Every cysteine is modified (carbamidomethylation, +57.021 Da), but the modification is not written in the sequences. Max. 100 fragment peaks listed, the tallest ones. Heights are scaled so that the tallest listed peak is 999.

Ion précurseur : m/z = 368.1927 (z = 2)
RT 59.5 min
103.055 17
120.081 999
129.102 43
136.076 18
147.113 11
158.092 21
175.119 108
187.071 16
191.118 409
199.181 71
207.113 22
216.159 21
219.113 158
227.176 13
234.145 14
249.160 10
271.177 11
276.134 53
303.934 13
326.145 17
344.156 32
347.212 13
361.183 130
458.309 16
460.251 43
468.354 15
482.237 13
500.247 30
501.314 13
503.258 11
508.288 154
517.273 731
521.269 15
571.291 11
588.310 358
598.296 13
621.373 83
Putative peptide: AFGVGER - high
Modified residues: none
Molecular formula: C32H50N10O10
Calculated monoisotopic mass: 734.3711 Da
Matched intensity: 73%
Cleavages seen: 4 of 6
Taxon: Mus musculus
Precursor neutral mass: 734.371 Da
Stretches of unproven order: A1-F2, G5-E6
Peak labels: 120.081 -> immonium F, 158.092 -> y1-NH3, 175.119 -> y1, 187.071 -> internal-GE, 191.118 -> a2, 219.113 -> b2, 276.134 -> b3, 344.156 -> y3-NH3, 361.183 -> y3, 460.251 -> y4, 500.247 -> y5-NH3, 517.273 -> y5

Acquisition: Species sampled: Mus musculus. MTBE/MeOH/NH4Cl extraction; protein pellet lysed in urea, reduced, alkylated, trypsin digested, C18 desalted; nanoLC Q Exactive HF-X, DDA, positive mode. Sample conditions: genotype: wild type; health: healthy. Protease used: trypsin. How were the spectra acquired? On Q Exactive HF-X, using HCD.